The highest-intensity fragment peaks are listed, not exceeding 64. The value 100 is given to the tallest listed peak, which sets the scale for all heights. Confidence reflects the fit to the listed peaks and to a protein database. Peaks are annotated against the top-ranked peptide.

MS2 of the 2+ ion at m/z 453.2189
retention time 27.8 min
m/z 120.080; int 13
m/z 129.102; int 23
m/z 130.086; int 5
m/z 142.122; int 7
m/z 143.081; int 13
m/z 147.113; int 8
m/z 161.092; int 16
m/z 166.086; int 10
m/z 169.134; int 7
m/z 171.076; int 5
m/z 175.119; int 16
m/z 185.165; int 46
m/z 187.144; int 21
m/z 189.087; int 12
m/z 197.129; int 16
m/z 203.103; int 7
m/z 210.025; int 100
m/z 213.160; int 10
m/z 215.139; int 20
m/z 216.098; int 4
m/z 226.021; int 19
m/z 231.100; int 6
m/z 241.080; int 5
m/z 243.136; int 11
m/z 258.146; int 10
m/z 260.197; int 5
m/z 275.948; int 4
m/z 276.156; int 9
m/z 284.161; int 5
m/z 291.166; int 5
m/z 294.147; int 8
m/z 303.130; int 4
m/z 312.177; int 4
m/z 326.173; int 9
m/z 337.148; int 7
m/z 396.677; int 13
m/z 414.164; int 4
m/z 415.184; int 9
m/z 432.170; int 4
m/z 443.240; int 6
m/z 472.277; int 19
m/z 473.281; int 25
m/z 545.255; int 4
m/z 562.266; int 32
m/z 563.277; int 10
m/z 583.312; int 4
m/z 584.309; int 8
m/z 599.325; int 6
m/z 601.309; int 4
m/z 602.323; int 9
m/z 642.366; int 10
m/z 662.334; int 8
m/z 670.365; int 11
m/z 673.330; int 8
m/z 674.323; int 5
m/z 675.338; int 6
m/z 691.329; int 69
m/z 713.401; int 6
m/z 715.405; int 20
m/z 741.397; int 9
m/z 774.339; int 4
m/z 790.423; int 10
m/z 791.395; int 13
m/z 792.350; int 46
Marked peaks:
175.119: y1 +R
312.177: y2 +H
415.184: y3 +C
792.350: y6 +TEF
396.677: y6++
215.139: b2 +IT
337.148: y5-H2O++
774.339: y6-H2O
197.129: b2-H2O
326.173: b3-H2O
187.144: a2
120.080: Imm-F
Likeliest peptide: ITEFCHR, probability 99%
Elemental formula: C39H60N12O11S; Theoretical neutral mass: 904.4225 Da; Precursor mass error: +0.8 ppm; Share of listed intensity explained: 21%; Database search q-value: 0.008; Protein's organism: Homo sapiens

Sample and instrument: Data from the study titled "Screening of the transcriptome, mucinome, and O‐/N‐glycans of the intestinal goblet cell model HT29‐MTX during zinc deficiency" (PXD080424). organism=Homo sapiens. Proteins were proteolysed with trypsin. Acquisition: HCD on Orbitrap Eclipse.